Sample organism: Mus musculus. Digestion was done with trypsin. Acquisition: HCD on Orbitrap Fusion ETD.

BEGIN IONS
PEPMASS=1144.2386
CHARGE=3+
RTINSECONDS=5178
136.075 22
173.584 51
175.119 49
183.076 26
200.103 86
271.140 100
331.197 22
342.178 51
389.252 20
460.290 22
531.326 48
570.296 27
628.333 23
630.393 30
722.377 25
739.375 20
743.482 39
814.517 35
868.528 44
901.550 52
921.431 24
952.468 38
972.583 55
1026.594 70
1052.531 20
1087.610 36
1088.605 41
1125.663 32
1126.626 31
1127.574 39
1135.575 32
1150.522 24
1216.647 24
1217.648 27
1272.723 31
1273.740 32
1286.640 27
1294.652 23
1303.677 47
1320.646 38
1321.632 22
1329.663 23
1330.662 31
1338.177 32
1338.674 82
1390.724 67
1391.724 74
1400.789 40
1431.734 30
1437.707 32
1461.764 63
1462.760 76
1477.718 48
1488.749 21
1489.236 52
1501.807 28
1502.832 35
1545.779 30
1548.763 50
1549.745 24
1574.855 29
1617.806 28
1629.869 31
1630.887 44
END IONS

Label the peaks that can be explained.
175.12 y_1; 389.25 y_3; 460.29 y_4; 531.33 y_5; 630.39 y_6; 743.48 y_7; 814.52 y_8; 901.55 y_9; 972.58 y_10; 1087.61 y_11; 1216.65 y_12; 1303.68 y_13; 1390.72 y_14; 1461.76 y_15; 1574.86 y_16; 1052.53 y_20(2+); 1294.65 y_25(2+); 1338.18 y_26(2+); 1488.75 y_29(2+); 200.10 b_2; 271.14 b_3; 342.18 b_4; 570.30 b_6; 1286.64 y_13-NH3; 722.38 y_15-H2O(2+); 1329.66 y_26-NH3(2+); 183.08 b_2-NH3; 739.38 b_8-NH3; 1477.72 b_30-NH3(2+); 136.08 imm(Y); 1088.61 y_11+i; 1217.65 y_12+i; 1338.67 y_26(2+)+i; 1391.72 y_14+i; 1462.76 y_15+i

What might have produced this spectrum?
AQAALDSVSGLEQGHTQYLASSEDASALVAALTR (99%)

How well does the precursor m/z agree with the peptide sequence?
-2.1 ppm, based on a calculated m/z of 1144.2410.

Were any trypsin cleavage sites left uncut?
None.

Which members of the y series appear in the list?
y1, y3, y4, y5, y6, y7, y8, y9, y10, y11, y12, y13, y14, y15, y16, y20, y25, y26 and y29.